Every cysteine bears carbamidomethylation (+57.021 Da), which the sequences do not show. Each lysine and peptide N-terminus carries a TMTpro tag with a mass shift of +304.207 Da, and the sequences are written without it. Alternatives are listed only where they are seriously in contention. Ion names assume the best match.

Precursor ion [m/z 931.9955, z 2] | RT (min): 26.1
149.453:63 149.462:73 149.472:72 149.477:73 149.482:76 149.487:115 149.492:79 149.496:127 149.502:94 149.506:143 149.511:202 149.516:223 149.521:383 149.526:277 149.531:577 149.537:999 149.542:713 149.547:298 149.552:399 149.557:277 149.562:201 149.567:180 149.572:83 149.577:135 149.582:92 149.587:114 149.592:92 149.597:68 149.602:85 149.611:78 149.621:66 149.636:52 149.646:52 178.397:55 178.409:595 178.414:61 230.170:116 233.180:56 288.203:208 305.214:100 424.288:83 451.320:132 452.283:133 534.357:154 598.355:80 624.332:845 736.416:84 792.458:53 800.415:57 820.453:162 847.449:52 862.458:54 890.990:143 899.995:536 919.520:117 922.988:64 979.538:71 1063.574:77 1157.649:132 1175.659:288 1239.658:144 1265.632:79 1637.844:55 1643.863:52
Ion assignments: none
Peptide call: no peptide assigned
Observed mass: 1861.976 Da

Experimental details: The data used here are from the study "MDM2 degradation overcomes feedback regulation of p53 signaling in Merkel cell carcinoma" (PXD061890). Sample origin: Homo sapiens. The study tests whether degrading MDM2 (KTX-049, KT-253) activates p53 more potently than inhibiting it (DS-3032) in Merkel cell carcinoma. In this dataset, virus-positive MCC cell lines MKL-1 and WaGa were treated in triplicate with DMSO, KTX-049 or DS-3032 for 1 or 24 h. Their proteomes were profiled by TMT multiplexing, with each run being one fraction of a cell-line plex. Proteolysis was carried out with trypsin. The peptide ions were fragmented by HCD; the mass spectrometer was Orbitrap Fusion Lumos.